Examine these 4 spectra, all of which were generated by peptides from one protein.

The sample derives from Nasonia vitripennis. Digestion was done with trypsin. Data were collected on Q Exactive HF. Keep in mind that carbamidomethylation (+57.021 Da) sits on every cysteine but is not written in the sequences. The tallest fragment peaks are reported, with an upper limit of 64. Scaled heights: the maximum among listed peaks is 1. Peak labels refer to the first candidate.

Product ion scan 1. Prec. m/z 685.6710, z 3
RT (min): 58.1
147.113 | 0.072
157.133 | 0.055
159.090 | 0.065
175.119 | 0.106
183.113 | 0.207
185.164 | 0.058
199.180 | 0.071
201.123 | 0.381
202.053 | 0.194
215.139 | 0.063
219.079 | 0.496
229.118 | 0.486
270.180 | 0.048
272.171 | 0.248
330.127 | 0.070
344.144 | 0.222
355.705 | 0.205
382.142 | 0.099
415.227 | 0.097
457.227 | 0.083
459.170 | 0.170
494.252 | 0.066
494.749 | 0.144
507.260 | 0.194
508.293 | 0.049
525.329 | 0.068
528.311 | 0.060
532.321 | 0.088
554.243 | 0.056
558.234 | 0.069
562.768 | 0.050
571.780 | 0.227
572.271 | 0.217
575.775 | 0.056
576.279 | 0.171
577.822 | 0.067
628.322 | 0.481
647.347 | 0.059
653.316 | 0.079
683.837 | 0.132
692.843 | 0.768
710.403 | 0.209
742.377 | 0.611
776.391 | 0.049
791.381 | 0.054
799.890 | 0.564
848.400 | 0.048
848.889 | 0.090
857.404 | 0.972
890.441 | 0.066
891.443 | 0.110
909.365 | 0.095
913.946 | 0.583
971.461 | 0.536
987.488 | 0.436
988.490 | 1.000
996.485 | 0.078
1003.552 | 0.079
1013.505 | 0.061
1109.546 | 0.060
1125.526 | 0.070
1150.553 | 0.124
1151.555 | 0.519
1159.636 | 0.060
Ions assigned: 175.119 [y1] | 272.171 [y2] | 525.329 [y4] | 710.403 [y6] | 355.705 [y6(2+)] | 1013.505 [y9] | 507.260 [y9(2+)] | 571.780 [y10(2+)] | 628.322 [y11(2+)] | 692.843 [y12(2+)] | 742.377 [y13(2+)] | 799.890 [y14(2+)] | 857.404 [y15(2+)] | 913.946 [y16(2+)] | 971.461 [y17(2+)] | 229.118 [b2] | 457.227 [b4] | 508.293 [y4-NH3] | 996.485 [y9-NH3] | 1125.526 [y10-NH3] | 683.837 [y12-H2O(2+)] | 791.381 [y14-NH3(2+)] | 848.400 [y15-H2O(2+)] | 848.889 [y15-NH3(2+)] | 554.243 [b5-H2O] | 653.316 [b6-H2O] | 201.123 [a2] | 330.127 [DDV internal] | 344.144 [DID internal] | 459.170 [DIDD internal]
Proposed peptide: LDIDDVEIESTDNAPRPR
Conf.: high

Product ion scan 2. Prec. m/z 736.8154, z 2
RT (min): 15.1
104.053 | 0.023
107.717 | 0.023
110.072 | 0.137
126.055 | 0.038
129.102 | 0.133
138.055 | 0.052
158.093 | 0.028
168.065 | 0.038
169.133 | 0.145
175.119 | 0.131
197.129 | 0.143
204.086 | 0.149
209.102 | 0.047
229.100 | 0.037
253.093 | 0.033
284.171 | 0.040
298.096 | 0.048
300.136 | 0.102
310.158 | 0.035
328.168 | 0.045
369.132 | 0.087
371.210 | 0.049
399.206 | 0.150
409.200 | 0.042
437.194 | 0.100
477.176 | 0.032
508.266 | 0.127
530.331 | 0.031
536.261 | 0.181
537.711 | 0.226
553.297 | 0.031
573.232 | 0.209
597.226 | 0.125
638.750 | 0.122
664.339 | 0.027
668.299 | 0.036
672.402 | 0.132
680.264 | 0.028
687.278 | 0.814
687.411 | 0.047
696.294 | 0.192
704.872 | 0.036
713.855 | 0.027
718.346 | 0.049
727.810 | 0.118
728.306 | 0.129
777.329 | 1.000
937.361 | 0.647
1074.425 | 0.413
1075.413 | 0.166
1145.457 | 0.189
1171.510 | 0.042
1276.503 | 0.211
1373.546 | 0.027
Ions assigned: 175.119 [y1] | 777.329 [y7] | 937.361 [y8] | 1074.425 [y9] | 537.711 [y9(2+)] | 1145.457 [y10] | 573.232 [y10(2+)] | 1276.503 [y11] | 638.750 [y11(2+)] | 1373.546 [y12] | 687.278 [y12(2+)] | 197.129 [b2] | 328.168 [b3] | 399.206 [b4] | 536.261 [b5] | 696.294 [b6] | 158.093 [y1-NH3] | 310.158 [b3-H2O] | 169.133 [a2] | 371.210 [a4] | 508.266 [a5] | 668.299 [a6] | 727.810 [parent-H2O(2+)] | 728.306 [parent-NH3(2+)] | 209.102 [AH internal] | 229.100 [PM internal] | 298.096 [HC internal] | 300.136 [PMA internal] | 369.132 [AHC internal] | 437.194 [PMAH internal] | 597.226 [PMAHC internal] | 104.053 [imm M] | 110.072 [imm H]
Proposed peptide: VPMAHCPSNSGCR
Conf.: high

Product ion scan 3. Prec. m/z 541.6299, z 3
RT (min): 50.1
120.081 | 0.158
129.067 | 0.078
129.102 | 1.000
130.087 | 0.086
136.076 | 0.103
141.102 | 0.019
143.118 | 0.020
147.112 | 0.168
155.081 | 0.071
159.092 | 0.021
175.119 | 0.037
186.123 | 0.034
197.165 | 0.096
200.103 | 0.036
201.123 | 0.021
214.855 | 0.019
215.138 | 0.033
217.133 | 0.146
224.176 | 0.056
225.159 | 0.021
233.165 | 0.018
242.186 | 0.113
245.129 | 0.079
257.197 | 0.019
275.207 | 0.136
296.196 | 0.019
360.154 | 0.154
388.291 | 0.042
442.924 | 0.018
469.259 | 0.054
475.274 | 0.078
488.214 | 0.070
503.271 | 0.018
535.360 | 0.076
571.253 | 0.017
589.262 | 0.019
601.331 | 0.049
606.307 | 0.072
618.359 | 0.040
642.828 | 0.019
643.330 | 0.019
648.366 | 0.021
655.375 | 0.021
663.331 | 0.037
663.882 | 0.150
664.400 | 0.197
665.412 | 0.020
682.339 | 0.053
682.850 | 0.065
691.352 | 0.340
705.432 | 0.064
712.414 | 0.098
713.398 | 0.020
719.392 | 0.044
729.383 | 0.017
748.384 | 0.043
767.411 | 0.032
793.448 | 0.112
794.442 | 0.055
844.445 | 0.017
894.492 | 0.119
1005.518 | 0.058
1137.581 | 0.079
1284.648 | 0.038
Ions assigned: 147.112 [y1] | 275.207 [y2] | 388.291 [y3] | 535.360 [y4] | 664.400 [y5] | 793.448 [y6] | 894.492 [y7] | 1137.581 [y9] | 1284.648 [y10] | 642.828 [y10(2+)] | 691.352 [y11(2+)] | 242.186 [b2] | 601.331 [b5] | 729.383 [b6] | 129.102 [y1-H2O] | 130.087 [y1-NH3] | 257.197 [y2-H2O] | 1005.518 [y8-NH3] | 503.271 [y8-NH3(2+)] | 682.339 [y11-H2O(2+)] | 224.176 [b2-H2O] | 225.159 [b2-NH3] | 360.154 [PFD internal] | 488.214 [PFDQ internal] | 589.262 [PFDQT internal] | 120.081 [imm F] | 643.330 [y10(2+) M+1]
Proposed peptide: KLPFDQTEEFIKK
Conf.: high

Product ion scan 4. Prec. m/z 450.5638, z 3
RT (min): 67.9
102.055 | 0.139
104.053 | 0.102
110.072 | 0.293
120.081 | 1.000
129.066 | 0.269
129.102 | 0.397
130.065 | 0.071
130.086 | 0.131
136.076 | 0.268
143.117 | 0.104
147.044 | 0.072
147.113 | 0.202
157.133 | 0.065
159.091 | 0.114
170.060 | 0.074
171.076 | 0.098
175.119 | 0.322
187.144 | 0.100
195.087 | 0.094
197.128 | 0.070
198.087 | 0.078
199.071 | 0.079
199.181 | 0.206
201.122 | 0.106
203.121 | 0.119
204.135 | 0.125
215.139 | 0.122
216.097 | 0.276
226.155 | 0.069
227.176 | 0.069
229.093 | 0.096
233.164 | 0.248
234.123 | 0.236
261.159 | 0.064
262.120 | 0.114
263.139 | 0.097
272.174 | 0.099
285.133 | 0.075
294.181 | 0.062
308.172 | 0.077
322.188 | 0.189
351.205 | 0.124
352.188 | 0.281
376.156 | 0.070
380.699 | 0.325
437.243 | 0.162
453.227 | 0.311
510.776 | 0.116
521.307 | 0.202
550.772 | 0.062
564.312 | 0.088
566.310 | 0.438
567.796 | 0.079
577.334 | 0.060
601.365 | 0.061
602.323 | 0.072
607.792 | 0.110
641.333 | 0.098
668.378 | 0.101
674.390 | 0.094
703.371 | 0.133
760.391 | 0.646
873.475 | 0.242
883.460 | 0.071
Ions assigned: 175.119 [y1] | 322.188 [y2] | 453.227 [y3] | 566.310 [y4] | 703.371 [y5] | 352.188 [y5(2+)] | 760.391 [y6] | 380.699 [y6(2+)] | 873.475 [y7] | 437.243 [y7(2+)] | 510.776 [y8(2+)] | 567.796 [y9(2+)] | 216.097 [b2] | 198.087 [b2-H2O] | 199.071 [b2-NH3] | 195.087 [GH internal] | 229.093 [NN internal] | 233.164 [FL-CO internal] | 234.123 [NF-CO internal] | 261.159 [FL internal] | 262.120 [NF internal] | 308.172 [LGH internal] | 104.053 [imm M] | 110.072 [imm H] | 120.081 [imm F]
Proposed peptide: TNNFLGHLMFR
Conf.: high

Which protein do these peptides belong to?
Laminin subunit alpha (A0A7M7Q8R6).